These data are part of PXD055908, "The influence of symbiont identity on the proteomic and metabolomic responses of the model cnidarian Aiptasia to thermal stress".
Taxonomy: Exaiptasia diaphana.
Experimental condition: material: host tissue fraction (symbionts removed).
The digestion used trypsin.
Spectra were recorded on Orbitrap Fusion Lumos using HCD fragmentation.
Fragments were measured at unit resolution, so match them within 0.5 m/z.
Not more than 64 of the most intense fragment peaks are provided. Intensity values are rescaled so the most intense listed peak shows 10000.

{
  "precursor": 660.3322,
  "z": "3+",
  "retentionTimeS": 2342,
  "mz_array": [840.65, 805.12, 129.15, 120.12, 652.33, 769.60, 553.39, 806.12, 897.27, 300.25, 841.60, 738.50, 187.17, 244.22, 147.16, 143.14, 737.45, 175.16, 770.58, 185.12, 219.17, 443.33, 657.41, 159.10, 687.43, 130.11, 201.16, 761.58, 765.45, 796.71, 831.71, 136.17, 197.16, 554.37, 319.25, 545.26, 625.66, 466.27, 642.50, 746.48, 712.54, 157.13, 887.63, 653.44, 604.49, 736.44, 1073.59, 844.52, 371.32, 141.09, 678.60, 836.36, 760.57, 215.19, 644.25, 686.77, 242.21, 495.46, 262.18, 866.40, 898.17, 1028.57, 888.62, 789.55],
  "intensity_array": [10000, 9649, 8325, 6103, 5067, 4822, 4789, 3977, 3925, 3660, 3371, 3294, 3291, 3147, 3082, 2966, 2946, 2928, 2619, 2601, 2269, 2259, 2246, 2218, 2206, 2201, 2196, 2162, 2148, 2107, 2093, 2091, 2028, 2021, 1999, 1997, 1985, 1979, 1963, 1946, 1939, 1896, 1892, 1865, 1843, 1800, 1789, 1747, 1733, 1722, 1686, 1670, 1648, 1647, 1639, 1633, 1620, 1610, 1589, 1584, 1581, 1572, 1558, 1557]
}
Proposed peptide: ADLAANTDRNTAIVSFGDK (confident)
Modified residues: none | Chemical formula: C83H135N25O31 | Backbone bonds with an ion: 14 of 18 | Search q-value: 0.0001 | From protein: ATP synthase subunit gamma (A0A913X804) | Protein's organism: Exaiptasia diaphana | Precursor neutral mass: 1977.975 Da | Order not fixed by the main ion series: A1-D2, R9-A12
Annotated peaks:
mz,ion
147.16,y1
262.18,y2
319.25,y3
466.27,y4
553.39,y5
652.33,y6
765.45,y7
604.49,y11 2+
712.54,y13 2+
769.60,y14 2+
805.12,y15 2+
840.65,y16 2+
897.27,y17 2+
187.17,b2
300.25,b3
371.32,b4
657.41,b7
129.15,y1-H2O
244.22,y2-H2O
760.57,y14-H2O 2+
159.10,a2
120.12,immonium F
554.37,y5 isotope
653.44,y6 isotope